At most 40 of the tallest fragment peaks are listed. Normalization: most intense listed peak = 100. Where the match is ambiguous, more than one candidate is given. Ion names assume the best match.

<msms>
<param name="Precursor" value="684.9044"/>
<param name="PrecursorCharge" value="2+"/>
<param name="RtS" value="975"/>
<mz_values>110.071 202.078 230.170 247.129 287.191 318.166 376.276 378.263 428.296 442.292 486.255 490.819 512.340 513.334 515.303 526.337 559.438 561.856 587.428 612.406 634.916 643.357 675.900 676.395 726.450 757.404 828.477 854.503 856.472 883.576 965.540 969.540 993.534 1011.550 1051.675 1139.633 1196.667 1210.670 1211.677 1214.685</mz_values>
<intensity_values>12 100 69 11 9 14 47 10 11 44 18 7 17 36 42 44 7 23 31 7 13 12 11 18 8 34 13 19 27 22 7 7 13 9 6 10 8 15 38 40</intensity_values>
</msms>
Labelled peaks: y1 = 376.28, y2 = 513.33, y3 = 612.41, y4 = 726.45, y5 = 854.50, y6 = 969.54, b1 = 287.19, b3 = 515.30, b4 = 643.36, b5 = 757.40, b6 = 856.47, b7 = 993.53, a6 = 828.48, a7 = 965.54, p-H2O(2+) = 675.90, p-NH3(2+) = 676.40, imm. H = 110.07, tag ion = 230.17
Sequences that fit:
- (+229.16)-GLDQNVHK(+229.16) | confident
Mods: a TMT 6/10/11-plex tag on the N-terminus and a TMT 6/10/11-plex tag on K8
Formula: C54[13C]8H103N15[15N]2O17
Calculated mass: 1367.7927 Da
Precursor error: +1.1 ppm
Explained intensity: 44%
Bonds covered: 7 of 7
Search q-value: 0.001
From protein: Glycoside hydrolase family 92 protein (EU348_19895, A0A411DSH4)
Location: 363-370
Order taken from the database: none

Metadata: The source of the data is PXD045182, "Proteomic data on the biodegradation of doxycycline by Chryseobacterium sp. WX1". Taxon: Chryseobacterium sp. P567. The sample: strain: WX1; material: cells; time: 24 h; medium: doxycycline degradation medium. The sample was digested using trypsin. Recorded with HCD fragmentation (instrument: Orbitrap Exploris 480).